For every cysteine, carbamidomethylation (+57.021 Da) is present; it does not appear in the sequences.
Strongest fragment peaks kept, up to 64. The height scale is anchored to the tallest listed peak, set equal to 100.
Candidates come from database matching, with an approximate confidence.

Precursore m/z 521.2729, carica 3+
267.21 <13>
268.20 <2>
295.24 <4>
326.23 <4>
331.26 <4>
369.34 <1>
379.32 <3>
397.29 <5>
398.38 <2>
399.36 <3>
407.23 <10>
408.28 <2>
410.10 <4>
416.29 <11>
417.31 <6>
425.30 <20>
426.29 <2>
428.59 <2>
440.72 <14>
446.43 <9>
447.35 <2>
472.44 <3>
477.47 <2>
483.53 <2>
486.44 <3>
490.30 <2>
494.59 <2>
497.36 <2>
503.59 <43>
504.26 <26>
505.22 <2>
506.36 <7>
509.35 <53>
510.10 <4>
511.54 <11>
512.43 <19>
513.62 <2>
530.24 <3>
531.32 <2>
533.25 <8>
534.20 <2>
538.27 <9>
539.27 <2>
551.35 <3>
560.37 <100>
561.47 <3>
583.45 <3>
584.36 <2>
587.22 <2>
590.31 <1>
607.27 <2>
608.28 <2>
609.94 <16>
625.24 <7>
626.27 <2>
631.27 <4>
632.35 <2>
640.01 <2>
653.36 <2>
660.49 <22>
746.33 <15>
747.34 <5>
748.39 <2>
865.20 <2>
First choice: ELTVLDTEKPSSSR
Confidence: almost certain, 99%
Modified residues: none | Mass error: -1.7 ppm | Intensity explained: 51% | Cleavages seen: 6 of 13 | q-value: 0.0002 | Precursor neutral mass: 1560.797 Da
Interpreted peaks: y5 at 533.25; y5++ at 267.21; y8++ at 446.43; y9++ at 503.59; y10++ at 560.37; y11++ at 609.94; y11+++ at 407.23; y12++ at 660.49; y12+++ at 440.72; b3-H2O at 326.23; b4-H2O at 425.30; b5-H2O at 538.27; b4-H2O isotope at 426.29; y5 isotope at 534.20; b5-H2O isotope at 539.27

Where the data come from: This one is from Magallana gigas. Sample details: material: gill mitochondria; extract: phosphoprotein-enriched mitochondrial proteins. Protease for the digest: trypsin. Fragment masses are of low resolution, good to about 0.5 m/z.